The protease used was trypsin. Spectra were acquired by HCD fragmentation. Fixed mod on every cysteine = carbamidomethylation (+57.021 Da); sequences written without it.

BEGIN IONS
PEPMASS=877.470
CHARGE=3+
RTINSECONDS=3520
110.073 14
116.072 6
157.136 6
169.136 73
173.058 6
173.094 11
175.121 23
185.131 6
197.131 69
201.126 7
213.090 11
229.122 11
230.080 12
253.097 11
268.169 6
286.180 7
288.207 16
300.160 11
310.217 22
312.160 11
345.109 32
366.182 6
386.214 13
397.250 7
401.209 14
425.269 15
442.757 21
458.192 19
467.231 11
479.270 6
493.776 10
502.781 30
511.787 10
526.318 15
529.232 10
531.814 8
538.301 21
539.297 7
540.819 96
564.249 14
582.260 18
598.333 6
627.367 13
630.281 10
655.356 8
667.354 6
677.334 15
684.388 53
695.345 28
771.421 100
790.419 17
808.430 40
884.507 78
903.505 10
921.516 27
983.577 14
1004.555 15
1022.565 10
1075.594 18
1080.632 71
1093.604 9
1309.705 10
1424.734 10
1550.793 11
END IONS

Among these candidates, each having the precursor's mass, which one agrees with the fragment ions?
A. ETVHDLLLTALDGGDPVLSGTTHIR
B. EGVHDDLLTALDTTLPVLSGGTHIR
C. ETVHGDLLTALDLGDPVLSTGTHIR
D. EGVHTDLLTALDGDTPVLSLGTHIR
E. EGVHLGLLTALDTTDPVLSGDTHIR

A
Matches among the b and y ions: 26 for A, 4 for B, 15 for C, 4 for D and 4 for E.

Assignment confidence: 99%
Peak annotations: {"110.073": "imm. H", "157.136": "internal AL-CO", "169.136": "internal PV-CO", "173.058": "internal DG", "173.094": "internal TA", "175.121": "y1+", "185.131": "internal AL", "197.131": "internal PV", "201.126": "internal TV", "213.090": "b2-H2O+", "229.122": "internal DL", "230.080": "internal DGG", "253.097": "internal HD", "268.169": "internal LTA-H2O", "286.180": "internal LTA", "288.207": "y2+", "300.160": "internal ALD", "310.217": "internal PVL", "312.160": "b3-H2O+", "345.109": "internal DGGD", "366.182": "internal HDL", "386.214": "y7++", "397.250": "internal PVLS", "401.209": "internal TALD", "425.269": "y3+", "442.757": "y8++", "467.231": "b4+", "479.270": "internal HDLL", "502.781": "b9-H2O++", "511.787": "b9++", "526.318": "y4+", "531.814": "y10-H2O++", "538.301": "b10-H2O++", "540.819": "y10++", "564.249": "b5-H2O+", "582.260": "b5+", "598.333": "y11++", "627.367": "y5+", "655.356": "y13++", "667.354": "a6+", "677.334": "b6-H2O+", "684.388": "y6+", "695.345": "b6+", "771.421": "y7+", "790.419": "b7-H2O+", "808.430": "b7+", "884.507": "y8+", "903.505": "b8-H2O+", "921.516": "b8+", "983.577": "y9+", "1004.555": "b9-H2O+", "1022.565": "b9+", "1075.594": "b10-H2O+", "1080.632": "y10+", "1093.604": "b10+", "1309.705": "y13+", "1424.734": "y14+", "1550.793": "b15+"}